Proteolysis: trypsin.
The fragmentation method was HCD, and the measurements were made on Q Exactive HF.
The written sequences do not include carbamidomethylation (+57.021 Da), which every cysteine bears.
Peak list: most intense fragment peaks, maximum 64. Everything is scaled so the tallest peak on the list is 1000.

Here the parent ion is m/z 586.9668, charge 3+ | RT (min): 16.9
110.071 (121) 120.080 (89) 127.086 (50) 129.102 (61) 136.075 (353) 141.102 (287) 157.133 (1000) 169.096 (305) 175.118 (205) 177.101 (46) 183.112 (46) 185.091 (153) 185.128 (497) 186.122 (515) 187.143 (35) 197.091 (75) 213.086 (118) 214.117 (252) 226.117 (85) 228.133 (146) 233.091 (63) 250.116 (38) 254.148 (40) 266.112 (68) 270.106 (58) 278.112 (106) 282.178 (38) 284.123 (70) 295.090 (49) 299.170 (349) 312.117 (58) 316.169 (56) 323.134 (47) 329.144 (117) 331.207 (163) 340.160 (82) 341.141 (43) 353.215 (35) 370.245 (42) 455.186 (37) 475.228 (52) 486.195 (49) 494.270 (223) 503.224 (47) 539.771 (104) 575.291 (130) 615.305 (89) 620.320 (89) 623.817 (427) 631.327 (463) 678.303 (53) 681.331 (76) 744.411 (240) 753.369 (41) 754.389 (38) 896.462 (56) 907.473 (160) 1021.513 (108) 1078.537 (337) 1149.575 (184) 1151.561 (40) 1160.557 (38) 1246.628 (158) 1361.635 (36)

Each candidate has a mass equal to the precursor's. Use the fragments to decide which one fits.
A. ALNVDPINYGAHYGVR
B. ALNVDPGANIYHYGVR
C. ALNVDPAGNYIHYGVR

It's C: ALNVDPAGNYIHYGVR. Match counts for b and y ions: 13 for A, 15 for B and 17 for C.

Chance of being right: 99%
Fragment assignments: 157.133 -> a2, 186.122 -> int. NV-CO, 185.128 -> b2, 631.327 -> y5, 623.817 -> y11(2+), 136.075 -> imm(Y), 299.170 -> b3, 1078.537 -> y9, 169.096 -> int. PA, 141.102 -> int. PA-CO, 214.117 -> int. NV, 744.411 -> y6, 494.270 -> y4, 175.118 -> y1, 1149.575 -> y10, 331.207 -> y3, 907.473 -> y7, 1246.628 -> y11, 185.091 -> int. DP-CO, 228.133 -> int. LN, 575.291 -> y10(2+), 110.071 -> imm(H), 213.086 -> int. DP, 329.144 -> int. NVD, 1021.513 -> y8, 278.112 -> int. NY, 539.771 -> y9(2+), 615.305 -> y11-NH3(2+), 226.117 -> int. PAG, 340.160 -> int. PAGN, 681.331 -> y12(2+), 284.123 -> int. DPA, 316.169 -> y5(2+), 503.224 -> int. PAGNY, 341.141 -> int. DPAG, 250.116 -> int. NY-CO